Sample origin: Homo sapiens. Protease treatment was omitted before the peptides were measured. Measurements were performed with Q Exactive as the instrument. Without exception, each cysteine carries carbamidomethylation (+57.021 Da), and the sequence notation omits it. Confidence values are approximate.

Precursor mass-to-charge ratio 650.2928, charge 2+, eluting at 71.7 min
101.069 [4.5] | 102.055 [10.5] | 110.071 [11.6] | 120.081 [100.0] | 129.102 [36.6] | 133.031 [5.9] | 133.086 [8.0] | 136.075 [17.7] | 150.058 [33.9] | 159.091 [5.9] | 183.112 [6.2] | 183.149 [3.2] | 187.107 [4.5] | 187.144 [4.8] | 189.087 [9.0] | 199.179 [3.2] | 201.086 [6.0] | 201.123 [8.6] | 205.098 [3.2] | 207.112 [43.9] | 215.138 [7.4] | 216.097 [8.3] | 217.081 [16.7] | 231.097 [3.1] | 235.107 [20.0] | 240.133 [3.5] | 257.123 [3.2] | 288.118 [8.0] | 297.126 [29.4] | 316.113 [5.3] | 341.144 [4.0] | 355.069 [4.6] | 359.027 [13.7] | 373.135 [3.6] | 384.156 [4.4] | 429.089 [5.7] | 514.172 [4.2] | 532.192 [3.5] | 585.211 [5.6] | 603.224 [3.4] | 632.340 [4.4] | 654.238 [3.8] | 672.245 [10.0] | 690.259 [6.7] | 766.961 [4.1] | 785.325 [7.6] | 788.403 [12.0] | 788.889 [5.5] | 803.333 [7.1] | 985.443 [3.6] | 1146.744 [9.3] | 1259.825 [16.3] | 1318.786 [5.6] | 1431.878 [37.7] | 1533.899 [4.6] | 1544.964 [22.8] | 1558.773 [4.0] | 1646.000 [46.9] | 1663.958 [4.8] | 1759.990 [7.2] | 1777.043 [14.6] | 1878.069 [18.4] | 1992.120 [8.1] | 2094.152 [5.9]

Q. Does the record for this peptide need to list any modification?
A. Nope.

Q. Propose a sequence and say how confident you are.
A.
1. SEAEDASLLSFM [99%]

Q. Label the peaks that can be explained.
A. 102.055 [imm E]; 120.081 [imm F]; 150.058 [y1]; 189.087 [a2]; 217.081 [b2]; 288.118 [b3]; 297.126 [y2]; 316.113 [internal AED]; 384.156 [y3]; 514.172 [b5-H2O]; 532.192 [b5]; 585.211 [b6-H2O]; 603.224 [b6]; 672.245 [b7-H2O]; 690.259 [b7]; 785.325 [b8-H2O]; 803.333 [b8]; 985.443 [b10-H2O]

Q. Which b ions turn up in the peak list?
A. b2, b3, b5, b6, b7 and b8.